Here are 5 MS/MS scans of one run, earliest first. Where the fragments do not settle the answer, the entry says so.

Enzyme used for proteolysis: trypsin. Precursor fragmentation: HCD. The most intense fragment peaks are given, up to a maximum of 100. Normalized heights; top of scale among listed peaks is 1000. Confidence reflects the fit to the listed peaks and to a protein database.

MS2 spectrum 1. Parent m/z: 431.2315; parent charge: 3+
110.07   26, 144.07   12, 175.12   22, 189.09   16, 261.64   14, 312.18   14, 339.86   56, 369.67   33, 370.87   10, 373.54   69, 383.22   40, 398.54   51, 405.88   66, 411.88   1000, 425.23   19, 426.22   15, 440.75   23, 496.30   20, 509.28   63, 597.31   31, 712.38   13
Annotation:
| m/z | ion |
|---|---|
| 175.12 | y1 |
| 312.18 | y2 |
| 383.22 | y3 |
| 425.23 | parent-H2O^3 |
| 110.07 | immonium H |
Hits:
1) WGR[Methyl]AQQPAAHR (confidence 0.35)
2) GGPRRGNSTHPR (confidence 0.15)

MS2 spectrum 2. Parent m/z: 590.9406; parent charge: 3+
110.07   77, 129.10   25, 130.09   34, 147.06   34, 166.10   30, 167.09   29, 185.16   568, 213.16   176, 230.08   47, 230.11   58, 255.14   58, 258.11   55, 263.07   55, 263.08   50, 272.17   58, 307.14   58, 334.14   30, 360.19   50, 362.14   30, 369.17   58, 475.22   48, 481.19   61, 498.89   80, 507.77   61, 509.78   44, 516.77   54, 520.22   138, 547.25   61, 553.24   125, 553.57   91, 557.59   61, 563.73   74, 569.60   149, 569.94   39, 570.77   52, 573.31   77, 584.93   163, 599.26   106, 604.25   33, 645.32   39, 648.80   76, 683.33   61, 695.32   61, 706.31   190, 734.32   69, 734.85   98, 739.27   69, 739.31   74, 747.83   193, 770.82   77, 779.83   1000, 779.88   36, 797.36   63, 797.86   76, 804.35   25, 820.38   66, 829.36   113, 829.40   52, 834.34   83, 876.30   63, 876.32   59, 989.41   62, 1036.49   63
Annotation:
| m/z | ion |
|---|---|
| 307.14 | y2 |
| 481.19 | y3 |
| 739.27 | y5 |
| 876.32 | y6 |
| 989.41 | y7 |
| 563.73 | y8^2 |
| 599.26 | y9^2 |
| 648.80 | y10^2 |
| 706.31 | y11^2 |
| 779.83 | y12^2 |
| 520.22 | y12^3 |
| 829.36 | y13^2 |
| 553.24 | y13^3 |
| 213.16 | b2 |
| 360.19 | b3 |
| 475.22 | b4 |
| 645.32 | b6 |
| 516.77 | b9^2 |
| 130.09 | y1-NH3 |
| 747.83 | y12-CH4SO^2 |
| 770.82 | y12-H2O^2 |
| 797.36 | y13-CH4SO^2 |
| 507.77 | b9-H2O^2 |
| 185.16 | a2 |
| 569.60 | parent-CH4SO^3 |
| 584.93 | parent-H2O^3 |
| 263.07 | int(M[Oxidation]D) |
| 110.07 | immonium H |
Hits:
1) LVM[Oxidation]DVAHIHEEC[Propionamide]C[Carbamidomethyl]K (confidence 0.90)

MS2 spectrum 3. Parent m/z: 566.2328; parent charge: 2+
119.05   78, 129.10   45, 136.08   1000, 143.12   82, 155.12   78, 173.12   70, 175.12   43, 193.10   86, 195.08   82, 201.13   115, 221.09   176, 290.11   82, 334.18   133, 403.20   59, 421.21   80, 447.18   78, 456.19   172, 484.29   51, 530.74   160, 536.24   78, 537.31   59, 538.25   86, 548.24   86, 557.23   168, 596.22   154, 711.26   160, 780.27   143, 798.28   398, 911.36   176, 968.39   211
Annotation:
| m/z | ion |
|---|---|
| 175.12 | y1 |
| 596.22 | y4 |
| 711.26 | y5 |
| 798.28 | y6 |
| 911.36 | y7 |
| 456.19 | y7^2 |
| 968.39 | y8 |
| 221.09 | b2 |
| 334.18 | b3 |
| 421.21 | b4 |
| 536.24 | b5 |
| 290.11 | y4-NH3^2 |
| 780.27 | y6-H2O |
| 447.18 | y7-H2O^2 |
| 403.20 | b4-H2O |
| 193.10 | a2 |
| 557.23 | parent-H2O^2 |
| 136.08 | immonium Y |
Hits:
1) YGLSDC[Propionamide]C[Carbamidomethyl]SR (confidence 0.75)

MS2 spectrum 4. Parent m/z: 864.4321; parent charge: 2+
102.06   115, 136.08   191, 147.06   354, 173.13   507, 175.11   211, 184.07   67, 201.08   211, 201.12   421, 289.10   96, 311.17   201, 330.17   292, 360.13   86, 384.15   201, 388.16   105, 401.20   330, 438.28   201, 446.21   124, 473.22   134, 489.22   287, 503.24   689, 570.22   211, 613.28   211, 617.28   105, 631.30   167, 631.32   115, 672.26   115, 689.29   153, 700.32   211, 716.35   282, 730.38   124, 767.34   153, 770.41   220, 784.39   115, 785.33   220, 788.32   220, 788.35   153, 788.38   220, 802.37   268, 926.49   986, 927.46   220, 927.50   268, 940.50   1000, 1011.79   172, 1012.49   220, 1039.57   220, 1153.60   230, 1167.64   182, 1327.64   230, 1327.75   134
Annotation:
| m/z | ion |
|---|---|
| 489.22 | y4 |
| 617.28 | y5 |
| 716.35 | y6 |
| 926.49 | y8 |
| 1039.57 | y9 |
| 1153.60 | y10 |
| 201.12 | b2 |
| 330.17 | b3 |
| 401.20 | b4 |
| 689.29 | b6 |
| 802.37 | b7 |
| 672.26 | b6-NH3 |
| 173.13 | a2 |
| 360.13 | int(AC[Propionamide]N) |
| 102.06 | immonium E |
Hits:
1) TVEAC[Propionamide]NLPIVQGPC[Carbamidomethyl]R (confidence 0.75)

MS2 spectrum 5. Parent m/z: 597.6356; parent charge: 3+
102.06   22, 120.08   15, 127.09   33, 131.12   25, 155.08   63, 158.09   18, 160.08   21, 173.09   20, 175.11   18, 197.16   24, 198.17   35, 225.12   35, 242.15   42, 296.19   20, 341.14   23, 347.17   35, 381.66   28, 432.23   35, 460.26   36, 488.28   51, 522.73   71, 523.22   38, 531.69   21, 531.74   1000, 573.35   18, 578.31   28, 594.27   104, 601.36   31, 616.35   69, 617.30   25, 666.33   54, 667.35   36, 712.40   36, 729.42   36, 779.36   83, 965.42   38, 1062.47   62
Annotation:
| m/z | ion |
|---|---|
| 594.27 | y5 |
| 779.36 | y7 |
| 965.42 | y9 |
| 1062.47 | y10 |
| 531.74 | y10^2 |
| 666.33 | y13^2 |
| 242.15 | b2 |
| 460.26 | b4 |
| 573.35 | b5 |
| 729.42 | b7 |
| 381.66 | y7-NH3^2 |
| 522.73 | y10-H2O^2 |
| 523.22 | y10-NH3^2 |
| 225.12 | b2-NH3 |
| 712.40 | b7-NH3 |
| 127.09 | int(PG-CO) |
| 155.08 | int(PG) |
| 347.17 | int(QAF) |
| 120.08 | immonium F |
Hits:
1) LQAFLGVPGEGQGC[Carbamidomethyl]TSR[Methyl] (confidence 0.30)